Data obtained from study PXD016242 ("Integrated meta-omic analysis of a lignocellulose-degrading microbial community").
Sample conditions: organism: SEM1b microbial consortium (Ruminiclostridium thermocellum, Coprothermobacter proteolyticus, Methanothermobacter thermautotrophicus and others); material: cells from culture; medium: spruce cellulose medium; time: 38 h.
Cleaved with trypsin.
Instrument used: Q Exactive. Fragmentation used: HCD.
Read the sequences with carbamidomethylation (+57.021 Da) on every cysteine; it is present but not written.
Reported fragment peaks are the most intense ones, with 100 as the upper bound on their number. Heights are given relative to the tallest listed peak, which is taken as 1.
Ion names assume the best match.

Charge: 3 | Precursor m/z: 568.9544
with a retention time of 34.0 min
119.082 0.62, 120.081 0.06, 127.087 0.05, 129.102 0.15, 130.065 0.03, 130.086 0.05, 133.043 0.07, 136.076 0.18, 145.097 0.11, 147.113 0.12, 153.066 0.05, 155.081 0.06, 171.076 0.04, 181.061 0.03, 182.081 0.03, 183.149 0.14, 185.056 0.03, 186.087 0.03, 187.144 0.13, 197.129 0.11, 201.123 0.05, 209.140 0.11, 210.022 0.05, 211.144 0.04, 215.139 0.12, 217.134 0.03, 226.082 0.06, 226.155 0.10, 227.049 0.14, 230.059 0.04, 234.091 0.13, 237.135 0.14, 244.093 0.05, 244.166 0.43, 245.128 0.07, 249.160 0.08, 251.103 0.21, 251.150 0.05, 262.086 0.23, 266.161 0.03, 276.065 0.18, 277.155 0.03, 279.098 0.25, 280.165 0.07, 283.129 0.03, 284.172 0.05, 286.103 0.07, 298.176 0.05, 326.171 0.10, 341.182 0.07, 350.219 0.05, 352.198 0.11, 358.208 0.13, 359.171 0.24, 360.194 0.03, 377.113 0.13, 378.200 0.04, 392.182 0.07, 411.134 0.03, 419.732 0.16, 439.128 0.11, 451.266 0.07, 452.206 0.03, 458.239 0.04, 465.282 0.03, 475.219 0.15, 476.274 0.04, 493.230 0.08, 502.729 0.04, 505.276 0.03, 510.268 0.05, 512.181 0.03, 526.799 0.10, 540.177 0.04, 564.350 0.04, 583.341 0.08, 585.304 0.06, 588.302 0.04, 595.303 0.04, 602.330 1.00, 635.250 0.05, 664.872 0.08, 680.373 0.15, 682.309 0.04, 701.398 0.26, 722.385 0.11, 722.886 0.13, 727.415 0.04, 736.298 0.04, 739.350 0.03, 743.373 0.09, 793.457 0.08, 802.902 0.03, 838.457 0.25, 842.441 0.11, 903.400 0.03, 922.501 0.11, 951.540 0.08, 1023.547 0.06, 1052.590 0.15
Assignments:
  147.113 y1 +K
  244.166 y2 +P
  358.208 y3 +N
  505.276 y4 +F
  602.330 y5 +P
  701.398 y6 +V
  838.457 y7 +H
  419.732 y7 2+
  951.540 y8 +I
  476.274 y8 2+
  1052.590 y9 +T
  526.799 y9 2+
  583.341 y10 2+ +I
  664.872 y11 2+ +Y
  722.385 y12 2+ +D
  262.086 b2 +TC
  377.113 b3 +D
  540.177 b4 +Y
  502.729 b8 2+
  129.102 y1-H2O
  130.086 y1-NH3
  226.155 y2-H2O
  341.182 y3-NH3
  585.304 y5-NH3
  635.250 b5-H2O
  736.298 b6-H2O
  234.091 a2
  512.181 a4
  187.144 int(IT-CO)
  197.129 int(VP)
  209.140 int(HV-CO)
  215.139 int(IT)
  217.134 int(PF-CO)
  237.135 int(HV)
  245.128 int(PF)
  249.160 int(YI-CO)
  251.103 int(DY-CO)
  251.150 int(IH)
  276.065 int(CD)
  277.155 int(YI)
  279.098 int(DY)
  350.219 int(IHV)
  352.198 int(TIH)
  359.171 int(PFN)
  360.194 int(YIT-H2O)
  378.200 int(YIT)
  392.182 int(DYI)
  439.128 int(CDY)
  451.266 int(TIHV)
  458.239 int(VPFN)
  465.282 int(ITIH)
  493.230 int(DYIT)
  120.081 immonium F
  133.043 immonium C(cam)
  136.076 immonium Y
  722.886 y12 2+ M+1
Proposed peptide: TCDYITIHVPFNPK - 0.99
Modified residues: only the fixed ones | Theoretical neutral mass: 1703.8341 Da | Mass error: +4.2 ppm | Matched intensity: 68% | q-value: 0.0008 | Organism: Acetivibrio thermocellus